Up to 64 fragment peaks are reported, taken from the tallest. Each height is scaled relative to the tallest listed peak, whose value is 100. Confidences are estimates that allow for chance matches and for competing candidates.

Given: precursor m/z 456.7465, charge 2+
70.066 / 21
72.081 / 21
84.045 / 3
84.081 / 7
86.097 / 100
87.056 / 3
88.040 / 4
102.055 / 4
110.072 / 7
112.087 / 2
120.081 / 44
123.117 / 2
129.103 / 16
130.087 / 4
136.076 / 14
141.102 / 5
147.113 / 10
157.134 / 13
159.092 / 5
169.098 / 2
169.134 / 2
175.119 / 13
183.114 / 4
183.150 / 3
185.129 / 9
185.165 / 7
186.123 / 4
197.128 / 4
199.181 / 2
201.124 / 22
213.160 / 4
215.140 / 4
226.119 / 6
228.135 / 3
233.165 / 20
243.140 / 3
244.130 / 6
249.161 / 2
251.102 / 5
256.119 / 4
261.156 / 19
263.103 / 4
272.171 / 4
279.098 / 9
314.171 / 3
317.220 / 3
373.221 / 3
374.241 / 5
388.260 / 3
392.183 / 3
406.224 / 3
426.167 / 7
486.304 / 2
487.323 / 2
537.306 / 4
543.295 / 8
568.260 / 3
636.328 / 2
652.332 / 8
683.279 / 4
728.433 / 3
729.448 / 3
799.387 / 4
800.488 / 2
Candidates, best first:
1. LFDYLNK - strong
PTMs: none
Calculated monoisotopic mass: 911.4753 Da
Precursor mass error: +3.5 ppm
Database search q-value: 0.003
Residues whose order the peaks leave open: none
Peak identities:
imm. K-NH3 84.081
imm. L/I 86.097
imm. N 87.056
imm. D 88.040
imm. F 120.081
y1-H2O 129.103
y1-NH3 130.087
imm. Y 136.076
y1 147.113
int. LN 228.135
a2 233.165
y2-NH3 244.130
int. DY-CO 251.102
b2 261.156
int. FD 263.103
int. DY 279.098
y3 374.241
int. DYL 392.183
int. FDY 426.167
y4 537.306
b5 652.332
y6 799.387

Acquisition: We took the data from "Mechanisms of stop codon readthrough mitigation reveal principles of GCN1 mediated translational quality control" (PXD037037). Species listed for the study: Caenorhabditis elegans and Homo sapiens. The peptides result from digestion with trypsin. Setup: Q Exactive HF, HCD.